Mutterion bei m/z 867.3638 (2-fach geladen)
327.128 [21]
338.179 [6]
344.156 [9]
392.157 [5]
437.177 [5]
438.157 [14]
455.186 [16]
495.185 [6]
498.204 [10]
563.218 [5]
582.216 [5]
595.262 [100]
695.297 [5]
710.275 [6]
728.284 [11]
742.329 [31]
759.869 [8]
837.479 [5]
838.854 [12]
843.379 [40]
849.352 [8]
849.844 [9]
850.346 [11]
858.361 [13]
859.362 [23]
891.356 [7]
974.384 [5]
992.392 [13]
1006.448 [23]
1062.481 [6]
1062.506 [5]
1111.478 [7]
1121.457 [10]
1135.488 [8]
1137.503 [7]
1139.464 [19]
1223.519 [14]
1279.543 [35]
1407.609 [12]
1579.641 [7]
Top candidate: GPGDQGSEYTFPC[Carbamidomethyl]YR (0.99)
Theoretical neutral mass: 1732.7151 Da | Precursor error: -1.2 ppm | Organism: Mus musculus | Precursor neutral mass: 1732.713 Da
Fragment ions: 327.128 b4 | 338.179 y2 | 437.177 b5-H2O | 438.157 b5-NH3 | 455.186 b5 | 495.185 b6-NH3 | 498.204 y3 | 582.216 b7-NH3 | 595.262 y4 | 695.297 y11-H2O 2+ | 710.275 b8-H2O | 728.284 b8 | 742.329 y5 | 838.854 y14 2+ | 843.379 y6 | 858.361 precursor-H2O 2+ | 891.356 b9 | 974.384 b10-H2O | 992.392 b10 | 1006.448 y7 | 1121.457 b11-H2O | 1135.488 y8 | 1139.464 b11 | 1279.543 y10 | 1407.609 y11 | 1579.641 y13

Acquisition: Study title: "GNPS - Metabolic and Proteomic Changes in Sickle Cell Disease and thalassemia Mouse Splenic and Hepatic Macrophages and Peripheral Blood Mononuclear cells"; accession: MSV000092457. organism=Mus musculus. Sample conditions: material: spleen macrophages; health: beta-thalassemia; genotype: Hbbth3/+ (heterozygous beta1/beta2 globin deletion). Protein digestion was performed with trypsin. The instrument was timsTOF Pro 2.